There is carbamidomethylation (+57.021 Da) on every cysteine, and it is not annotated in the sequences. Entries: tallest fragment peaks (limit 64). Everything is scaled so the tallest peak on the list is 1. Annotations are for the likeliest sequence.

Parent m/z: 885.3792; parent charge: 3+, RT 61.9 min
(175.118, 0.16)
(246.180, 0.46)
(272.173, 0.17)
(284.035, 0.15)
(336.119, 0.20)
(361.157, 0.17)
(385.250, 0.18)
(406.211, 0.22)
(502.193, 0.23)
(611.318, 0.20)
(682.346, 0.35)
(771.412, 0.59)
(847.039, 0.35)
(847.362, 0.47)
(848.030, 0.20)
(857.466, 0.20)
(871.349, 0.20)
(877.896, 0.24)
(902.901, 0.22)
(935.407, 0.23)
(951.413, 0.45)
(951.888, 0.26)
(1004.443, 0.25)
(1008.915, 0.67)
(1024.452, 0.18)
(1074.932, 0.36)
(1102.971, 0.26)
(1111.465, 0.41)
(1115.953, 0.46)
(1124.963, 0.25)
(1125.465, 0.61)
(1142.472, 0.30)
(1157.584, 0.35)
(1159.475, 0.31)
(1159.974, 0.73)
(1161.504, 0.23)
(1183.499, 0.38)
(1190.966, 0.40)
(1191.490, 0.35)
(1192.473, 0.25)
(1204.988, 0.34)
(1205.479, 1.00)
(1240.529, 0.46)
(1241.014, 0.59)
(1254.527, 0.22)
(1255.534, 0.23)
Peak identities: 246.180 y2 | 406.211 y3 | 1024.452 y8 | 847.039 y20(3+) | 336.119 b3 | 1142.472 b9 | 951.413 b15(2+) | 1008.915 b16(2+) | 1124.963 b18(2+) | 1204.988 b19(2+) | 1254.527 b20(2+) | 1004.443 y16-NH3(2+) | 1115.953 b18-H2O(2+) | 1125.465 b18(2+) 13C
Top hit: DGYYMRPCVLTNCRDDMTCVK (probable)
Modified residues: only the fixed ones | Monoisotopic mass: 2653.1216 Da | Bond coverage: 9 of 20 | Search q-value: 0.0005 | From protein: 4-trimethylaminobutyraldehyde dehydrogenase (ALDH9A1, P49189) | Protein positions: 369-389 | Organism: Homo sapiens | Measured neutral mass: 2653.116 Da | Order taken from the database: G2-Y3, Y4-V9, L10-C13, R14-D15, M17-T18

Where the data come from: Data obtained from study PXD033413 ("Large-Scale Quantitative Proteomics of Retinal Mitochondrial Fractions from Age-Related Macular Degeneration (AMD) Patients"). The biological material was derived from Homo sapiens. Experimental condition: material: retinal pigment epithelium, organelle-enriched fraction; clinical group: early AMD (Minnesota Grading System stage 2). Digestion: trypsin. Spectra were acquired on Orbitrap Fusion Lumos.